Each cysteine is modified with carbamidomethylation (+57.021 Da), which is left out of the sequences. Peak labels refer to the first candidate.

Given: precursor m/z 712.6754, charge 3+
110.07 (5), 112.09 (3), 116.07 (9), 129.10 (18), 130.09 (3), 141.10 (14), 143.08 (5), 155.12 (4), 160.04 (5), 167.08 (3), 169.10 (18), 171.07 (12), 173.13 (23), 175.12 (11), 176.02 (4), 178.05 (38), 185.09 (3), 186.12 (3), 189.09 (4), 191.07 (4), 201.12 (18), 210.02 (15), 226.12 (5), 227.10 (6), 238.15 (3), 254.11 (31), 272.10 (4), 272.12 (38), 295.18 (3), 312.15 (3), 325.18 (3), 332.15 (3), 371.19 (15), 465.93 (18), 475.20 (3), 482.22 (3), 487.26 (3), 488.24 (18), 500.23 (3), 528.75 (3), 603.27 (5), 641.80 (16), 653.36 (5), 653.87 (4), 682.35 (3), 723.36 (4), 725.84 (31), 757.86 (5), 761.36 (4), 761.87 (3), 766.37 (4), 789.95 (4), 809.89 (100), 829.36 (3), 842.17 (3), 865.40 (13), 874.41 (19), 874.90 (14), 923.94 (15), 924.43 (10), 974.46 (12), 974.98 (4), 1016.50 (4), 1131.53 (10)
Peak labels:
809.89: y(15) 2+
272.12: b(3)-H2O
725.84: y(13) 2+
173.13: internal-TV-CO
874.41: y(16) 2+
488.24: y(4)
201.12: internal-TV
169.10: internal-PA
641.80: y(11) 2+
923.94: y(17) 2+
371.19: b(4)-H2O
141.10: internal-PA-CO
865.40: y(16)-H2O 2+
974.46: y(18) 2+
171.07: b(2)-H2O
227.10: internal-EP
603.27: y(5)
189.09: b(2)
761.36: y(14) 2+
829.36: y(7)
332.15: y(3)
528.75: y(9) 2+
500.23: b(5)-H2O
112.09: imm(R-NH3)
Sequence: STTVEPAPAPERAPEDRPES (0.99)
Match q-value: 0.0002
Neutral mass: 2135.004 Da
Residues whose order the peaks leave open: S1-T2, P8-A9, P10-E11, R12-A13, P14-E15, P18-S20

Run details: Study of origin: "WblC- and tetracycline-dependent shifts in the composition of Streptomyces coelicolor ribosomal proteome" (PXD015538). Sample from Streptomyces coelicolor A3(2). The peptides result from digestion with trypsin. Spectra from Q Exactive, fragmentation method HCD.